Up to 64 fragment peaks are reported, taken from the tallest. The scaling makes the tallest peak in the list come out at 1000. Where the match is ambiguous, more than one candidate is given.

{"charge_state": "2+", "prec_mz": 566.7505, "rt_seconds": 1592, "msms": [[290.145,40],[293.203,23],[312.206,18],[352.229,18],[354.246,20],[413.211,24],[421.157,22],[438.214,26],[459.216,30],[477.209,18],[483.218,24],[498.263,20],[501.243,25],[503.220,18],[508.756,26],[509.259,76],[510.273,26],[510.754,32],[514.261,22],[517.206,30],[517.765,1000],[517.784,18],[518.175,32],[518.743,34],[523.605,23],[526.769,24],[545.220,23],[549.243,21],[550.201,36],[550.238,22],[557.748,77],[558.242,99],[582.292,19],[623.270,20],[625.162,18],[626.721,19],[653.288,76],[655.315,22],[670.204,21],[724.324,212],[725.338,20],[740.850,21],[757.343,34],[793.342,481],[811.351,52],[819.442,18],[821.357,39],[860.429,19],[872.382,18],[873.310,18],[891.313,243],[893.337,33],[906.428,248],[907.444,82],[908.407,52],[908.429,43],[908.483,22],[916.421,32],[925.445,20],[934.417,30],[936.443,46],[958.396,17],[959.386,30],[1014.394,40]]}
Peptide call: KIS[+79.9663]ASEFDR
Match probability: 0.99
Formula: C45H74N13O19P; Calculated mass: 1131.4962 Da; Mass error: -8.6 ppm; Bonds covered: 5 of 8; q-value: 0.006; Organism: Homo sapiens; Order not fixed by the main ion series: K1-I2, S5-F7
Fragment annotation:
517.77 p-H3PO4++
793.34 y(7)-H3PO4+
906.43 y(8)-H3PO4+
891.31 y(7)+
724.32 y(6)+
558.24 p-NH3++
557.75 p-H2O++
653.29 y(5)+
290.15 y(2)+
549.24 b(5)-H2O+
873.31 y(7)-H2O+
958.40 b(8)+

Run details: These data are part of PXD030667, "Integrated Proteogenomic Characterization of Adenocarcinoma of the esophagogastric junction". Taxonomy: Homo sapiens. The protease here was trypsin. MS instrument: autoflex.